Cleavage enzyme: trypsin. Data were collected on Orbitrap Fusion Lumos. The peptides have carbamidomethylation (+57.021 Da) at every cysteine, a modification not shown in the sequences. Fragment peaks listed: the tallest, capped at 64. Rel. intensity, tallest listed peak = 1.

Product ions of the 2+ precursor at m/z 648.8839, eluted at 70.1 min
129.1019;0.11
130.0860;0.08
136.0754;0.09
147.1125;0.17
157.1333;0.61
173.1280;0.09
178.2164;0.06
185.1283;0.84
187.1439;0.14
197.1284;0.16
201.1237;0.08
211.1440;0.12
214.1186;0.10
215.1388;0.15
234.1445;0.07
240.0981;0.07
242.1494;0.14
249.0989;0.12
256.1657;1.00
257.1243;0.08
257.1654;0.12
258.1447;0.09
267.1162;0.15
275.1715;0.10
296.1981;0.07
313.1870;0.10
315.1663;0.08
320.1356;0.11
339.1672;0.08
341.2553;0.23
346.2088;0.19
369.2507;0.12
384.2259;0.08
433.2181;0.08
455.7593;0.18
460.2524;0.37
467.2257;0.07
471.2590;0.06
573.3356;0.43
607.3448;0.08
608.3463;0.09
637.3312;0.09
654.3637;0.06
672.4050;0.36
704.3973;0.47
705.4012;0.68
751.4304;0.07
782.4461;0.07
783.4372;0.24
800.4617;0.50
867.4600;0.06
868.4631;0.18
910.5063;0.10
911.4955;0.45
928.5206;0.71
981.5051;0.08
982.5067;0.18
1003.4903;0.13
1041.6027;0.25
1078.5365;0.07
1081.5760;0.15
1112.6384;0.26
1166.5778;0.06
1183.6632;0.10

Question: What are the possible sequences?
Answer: LAAIQQVLNAQK
P(correct): 99%

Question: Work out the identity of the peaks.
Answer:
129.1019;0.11 y1-H2O
130.0860;0.08 y1-NH3
136.0754;0.09 unknown
147.1125;0.17 y1
157.1333;0.61 a2
173.1280;0.09 unknown
178.2164;0.06 unknown
185.1283;0.84 b2
187.1439;0.14 unknown
197.1284;0.16 unknown
201.1237;0.08 unknown
211.1440;0.12 unknown
214.1186;0.10 unknown
215.1388;0.15 unknown
234.1445;0.07 unknown
240.0981;0.07 unknown
242.1494;0.14 internal IQ
249.0989;0.12 unknown
256.1657;1.00 b3
257.1243;0.08 internal QQ
257.1654;0.12 unknown
258.1447;0.09 y2-NH3
267.1162;0.15 unknown
275.1715;0.10 y2
296.1981;0.07 unknown
313.1870;0.10 internal AIQ
315.1663;0.08 unknown
320.1356;0.11 unknown
339.1672;0.08 unknown
341.2553;0.23 a4
346.2088;0.19 y3
369.2507;0.12 b4
384.2259;0.08 internal AAIQ
433.2181;0.08 unknown
455.7593;0.18 unknown
460.2524;0.37 y4
467.2257;0.07 unknown
471.2590;0.06 unknown
573.3356;0.43 y5
607.3448;0.08 unknown
608.3463;0.09 b6-NH3
637.3312;0.09 unknown
654.3637;0.06 unknown
672.4050;0.36 y6
704.3973;0.47 unknown
705.4012;0.68 unknown
751.4304;0.07 unknown
782.4461;0.07 unknown
783.4372;0.24 y7-NH3
800.4617;0.50 y7
867.4600;0.06 unknown
868.4631;0.18 unknown
910.5063;0.10 unknown
911.4955;0.45 y8-NH3
928.5206;0.71 y8
981.5051;0.08 unknown
982.5067;0.18 unknown
1003.4903;0.13 unknown
1041.6027;0.25 y9
1078.5365;0.07 unknown
1081.5760;0.15 unknown
1112.6384;0.26 y10
1166.5778;0.06 unknown
1183.6632;0.10 unknown
Probable second peptide in the scan: ITVNYPPYISK (2+, m/z 647.85): 215.1388 b2, 234.1445 y2, 607.3448 y5, 704.3973 y6, 867.4600 y7, 981.5051 y8